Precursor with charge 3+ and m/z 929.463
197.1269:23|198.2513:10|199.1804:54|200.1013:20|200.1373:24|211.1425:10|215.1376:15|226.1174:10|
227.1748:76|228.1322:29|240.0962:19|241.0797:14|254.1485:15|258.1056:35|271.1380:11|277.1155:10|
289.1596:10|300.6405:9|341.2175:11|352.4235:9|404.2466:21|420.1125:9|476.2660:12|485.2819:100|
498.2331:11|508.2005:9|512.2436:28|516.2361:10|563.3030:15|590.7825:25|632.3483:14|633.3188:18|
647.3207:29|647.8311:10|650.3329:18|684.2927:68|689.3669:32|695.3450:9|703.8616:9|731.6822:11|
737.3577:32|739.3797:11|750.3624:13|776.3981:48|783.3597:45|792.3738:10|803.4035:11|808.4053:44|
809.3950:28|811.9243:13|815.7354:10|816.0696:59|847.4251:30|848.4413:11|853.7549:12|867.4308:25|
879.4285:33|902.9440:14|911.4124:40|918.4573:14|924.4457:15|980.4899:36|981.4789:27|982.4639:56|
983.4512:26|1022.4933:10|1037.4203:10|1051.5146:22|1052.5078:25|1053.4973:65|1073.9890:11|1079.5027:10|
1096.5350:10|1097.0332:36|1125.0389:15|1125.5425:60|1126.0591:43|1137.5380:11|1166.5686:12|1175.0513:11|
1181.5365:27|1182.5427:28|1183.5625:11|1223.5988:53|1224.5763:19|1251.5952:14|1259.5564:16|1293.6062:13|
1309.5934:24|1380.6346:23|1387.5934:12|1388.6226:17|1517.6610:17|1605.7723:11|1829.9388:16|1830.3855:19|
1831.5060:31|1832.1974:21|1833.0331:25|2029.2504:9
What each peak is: 512.2436 y4 | 684.2927 y6 +GD | 783.3597 y7 +V | 911.4124 y8 +Q | 982.4639 y9 +A | 1053.4973 y10 +A | 1181.5365 y11 +Q | 1309.5934 y13 +GA | 1380.6346 y14 +A | 1079.5027 y21++ | 516.2361 b4 | 590.7825 b10++ | 647.3207 b11++ +L | 703.8616 b12++ +L | 739.3797 b13++ +A | 803.4035 b15++ +GA | 867.4308 b16++ +Q | 902.9440 b17++ +A | 498.2331 b4-H2O | 695.3450 b12-NH3++ | 200.1013 int(AGA) | 271.1380 int(AQA) | 1182.5427 y11 iso1
Peptide matches:
  (pyro)-QFKELLEDHGLLAGAQAAQVGDSYSR: 0.90
Molecular formula: C122H188N34O41
Calculated monoisotopic mass: 2785.3671 Da
Explained intensity: 26%
Bonds covered: 13 of 25
Protein: Probable ATP-dependent RNA helicase DHX34 (DHX34, Q14147)
Position in protein: 686-711
Organism: Homo sapiens
Order taken from the database: Q1-E4, L6-G10, G14-A15, G21-D22, S23-R26

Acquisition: The sample is from Homo sapiens. Conditions of this sample: strain: HEK293; material: cell lysate; extract: GFP-Trap affinity pull-down. Digestion protease: trypsin. The spectra come from Q Exactive HF-X, and fragmentation was by HCD.